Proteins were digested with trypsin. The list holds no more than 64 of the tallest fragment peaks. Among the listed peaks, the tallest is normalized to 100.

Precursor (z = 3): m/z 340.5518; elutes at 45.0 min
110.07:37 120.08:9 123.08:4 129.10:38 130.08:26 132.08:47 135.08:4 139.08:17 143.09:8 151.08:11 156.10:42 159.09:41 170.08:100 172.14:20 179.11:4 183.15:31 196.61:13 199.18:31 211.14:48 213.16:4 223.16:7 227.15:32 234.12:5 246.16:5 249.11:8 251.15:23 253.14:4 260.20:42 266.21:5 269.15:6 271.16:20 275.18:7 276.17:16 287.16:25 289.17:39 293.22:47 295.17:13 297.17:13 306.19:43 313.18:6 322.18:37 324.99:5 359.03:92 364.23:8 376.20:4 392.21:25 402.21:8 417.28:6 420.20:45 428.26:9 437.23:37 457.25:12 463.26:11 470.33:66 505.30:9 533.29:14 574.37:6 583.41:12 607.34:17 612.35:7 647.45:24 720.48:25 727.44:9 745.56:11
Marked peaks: {"260.20": "y(2)+", "470.33": "y(4)+", "583.41": "y(5)+", "720.48": "y(6)+", "417.28": "y(7)++", "437.23": "b(3)+", "129.10": "y(1)-H2O+", "364.23": "internal IHL", "110.07": "immonium H", "159.09": "immonium W"}
Candidates, best first:
#1 WIHLPIIK, 99%
Modified residues: none
Calculated mass: 1018.6328 Da
Mass error: +0.8 ppm
Explained intensity: 22%
Specificity: one end was not made by the enzyme